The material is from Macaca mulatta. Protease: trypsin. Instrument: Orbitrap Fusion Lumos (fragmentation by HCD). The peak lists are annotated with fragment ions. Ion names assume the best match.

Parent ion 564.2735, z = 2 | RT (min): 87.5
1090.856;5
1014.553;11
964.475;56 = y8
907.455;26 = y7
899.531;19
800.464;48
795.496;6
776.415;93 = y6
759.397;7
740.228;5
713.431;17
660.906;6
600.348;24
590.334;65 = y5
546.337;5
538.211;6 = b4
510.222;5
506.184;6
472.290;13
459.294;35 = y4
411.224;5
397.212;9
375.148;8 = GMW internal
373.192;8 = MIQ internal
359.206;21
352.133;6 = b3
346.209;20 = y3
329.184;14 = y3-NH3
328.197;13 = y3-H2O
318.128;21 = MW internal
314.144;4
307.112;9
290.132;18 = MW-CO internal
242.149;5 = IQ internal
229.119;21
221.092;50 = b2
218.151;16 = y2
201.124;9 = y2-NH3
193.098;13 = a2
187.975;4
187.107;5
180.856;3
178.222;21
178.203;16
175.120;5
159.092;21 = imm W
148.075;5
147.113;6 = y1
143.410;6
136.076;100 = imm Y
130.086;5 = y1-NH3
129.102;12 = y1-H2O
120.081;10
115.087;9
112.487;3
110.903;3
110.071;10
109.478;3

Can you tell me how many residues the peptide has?
Residue count: 9.

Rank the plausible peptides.
YGMWMIQAK
Est. probability: 99%
Runners-up: none

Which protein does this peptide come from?
Complement C5 (C5, F7GHV1), residues 196 to 204; it is shared, with other genes numbering 1.

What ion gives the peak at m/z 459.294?
What appears at m/z 459.294 is y4, namely the last 4 residues (IQAK), charge 1+.

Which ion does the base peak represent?
m/z 136.076 corresponds to imm Y, i.e. the immonium ion of tyrosine.